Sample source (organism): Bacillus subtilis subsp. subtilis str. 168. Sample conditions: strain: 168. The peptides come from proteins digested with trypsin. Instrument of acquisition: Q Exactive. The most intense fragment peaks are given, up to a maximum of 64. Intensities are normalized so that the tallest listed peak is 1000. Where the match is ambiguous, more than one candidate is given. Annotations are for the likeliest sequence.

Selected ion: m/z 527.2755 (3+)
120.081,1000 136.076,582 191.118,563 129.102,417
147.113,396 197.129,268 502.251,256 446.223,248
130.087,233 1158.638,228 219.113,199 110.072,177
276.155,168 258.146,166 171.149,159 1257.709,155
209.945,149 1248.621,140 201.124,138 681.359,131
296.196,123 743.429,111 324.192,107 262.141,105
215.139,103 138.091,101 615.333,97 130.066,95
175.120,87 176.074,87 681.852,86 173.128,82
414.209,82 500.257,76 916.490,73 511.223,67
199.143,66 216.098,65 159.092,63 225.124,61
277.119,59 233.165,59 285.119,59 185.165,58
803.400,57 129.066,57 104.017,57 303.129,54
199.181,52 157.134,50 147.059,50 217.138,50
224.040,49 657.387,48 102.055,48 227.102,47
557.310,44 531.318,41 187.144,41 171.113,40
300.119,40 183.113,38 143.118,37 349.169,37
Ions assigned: 102.055 (immonium E), 120.081 (immonium F), 129.102 (y1-H2O), 130.087 (y1-NH3), 147.113 (y1), 191.118 (a2), 219.113 (b2), 262.141 (y2), 300.119 (int PSD), 349.169 (y3), 446.223 (y4), 681.359 (y12++), 1248.621 (y11)
Proposed sequence: AFIALREGFEPSDK, probability 90%
Modified residues: none
Monoisotopic mass: 1578.8042 Da
Precursor mass error: +0.3 ppm
Bond coverage: 6 of 13
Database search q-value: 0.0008
Protein: Acetyl-coenzyme A synthetase (acsA, P39062)
Location: 501-514
Neutral mass: 1578.805 Da
Residues the ladder does not order: A1-F2, A4-E10